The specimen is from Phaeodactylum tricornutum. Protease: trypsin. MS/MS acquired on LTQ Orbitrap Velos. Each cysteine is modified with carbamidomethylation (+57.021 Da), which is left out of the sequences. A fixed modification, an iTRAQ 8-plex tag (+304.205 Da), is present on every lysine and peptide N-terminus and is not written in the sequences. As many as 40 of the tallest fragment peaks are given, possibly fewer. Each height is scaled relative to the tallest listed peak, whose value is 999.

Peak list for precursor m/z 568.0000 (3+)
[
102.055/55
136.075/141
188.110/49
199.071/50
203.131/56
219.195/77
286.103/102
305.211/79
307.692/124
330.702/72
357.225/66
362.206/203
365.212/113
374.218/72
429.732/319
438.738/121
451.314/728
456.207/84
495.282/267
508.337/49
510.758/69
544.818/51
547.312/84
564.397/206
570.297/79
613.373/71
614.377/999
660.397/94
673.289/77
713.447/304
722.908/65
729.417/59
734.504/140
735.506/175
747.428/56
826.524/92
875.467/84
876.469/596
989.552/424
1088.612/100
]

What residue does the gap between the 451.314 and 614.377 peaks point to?
That is a gap of 163.063, so it matches tyrosine (Y) (residue mass 163.063).

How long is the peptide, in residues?
The peptide has 10 residues.

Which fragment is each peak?
451.314 y1 | 614.377 y2 | 307.692 y2²⁺ | 713.447 y3 | 357.225 y3²⁺ | 826.524 y4 | 547.312 b3 | 660.397 b4 | 747.428 b5 | 876.469 b6 | 989.552 b7 | 1088.612 b8 | 729.417 b5-H2O | 102.055 immonium E | 136.075 immonium Y | 305.211 cleaved tag

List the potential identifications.
AGNLSELVYK 0.99

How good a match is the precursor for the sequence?
Taking 568.0047 as the calculated m/z, the error equals -8.3 ppm.

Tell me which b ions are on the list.
b3, b4, b5, b6, b7 and b8.

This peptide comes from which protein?
Structural maintenance of chromosomes protein (SMC2, B7GAL2), residues 59 to 68.